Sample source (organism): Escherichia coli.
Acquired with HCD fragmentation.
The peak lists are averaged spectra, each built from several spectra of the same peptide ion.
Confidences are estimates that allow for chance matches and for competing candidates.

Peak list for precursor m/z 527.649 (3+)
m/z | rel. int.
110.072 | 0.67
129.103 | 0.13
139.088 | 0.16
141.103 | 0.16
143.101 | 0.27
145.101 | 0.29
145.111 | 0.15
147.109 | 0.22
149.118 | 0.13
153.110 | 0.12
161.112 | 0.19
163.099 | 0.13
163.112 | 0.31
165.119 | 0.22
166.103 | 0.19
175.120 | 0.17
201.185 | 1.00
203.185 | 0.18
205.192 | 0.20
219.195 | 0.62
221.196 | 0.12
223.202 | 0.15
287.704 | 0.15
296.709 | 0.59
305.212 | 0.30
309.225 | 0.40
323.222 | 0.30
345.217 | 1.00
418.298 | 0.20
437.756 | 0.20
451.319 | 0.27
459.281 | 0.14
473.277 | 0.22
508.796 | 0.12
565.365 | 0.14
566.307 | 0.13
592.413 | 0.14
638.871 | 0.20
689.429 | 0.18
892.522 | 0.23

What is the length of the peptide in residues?
A total of 9 residues.

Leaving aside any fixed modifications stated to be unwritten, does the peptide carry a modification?
Yes. Mods: an iTRAQ 8-plex tag on the N-terminus, deamidation on N3 and an iTRAQ 8-plex tag on K9.

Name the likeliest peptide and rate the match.
[+304.2054]-IRN[+0.9840]GQAANK[+304.2054] 99%

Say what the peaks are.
[(345.217, "b3++"), (305.212, "whole tag"), (451.319, "y1"), (892.522, "y6"), (473.277, "b6++"), (437.756, "b5++"), (418.298, "b1"), (689.429, "b3"), (287.704, "b2++"), (565.365, "y2"), (508.796, "b7++")]

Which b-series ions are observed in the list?
b1, b2, b3, b5, b6 and b7.

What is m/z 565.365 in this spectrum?
mz=565.365; ion=y2; description=the last 2 residues (NK), charge 1+

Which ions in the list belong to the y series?
y1, y2 and y6.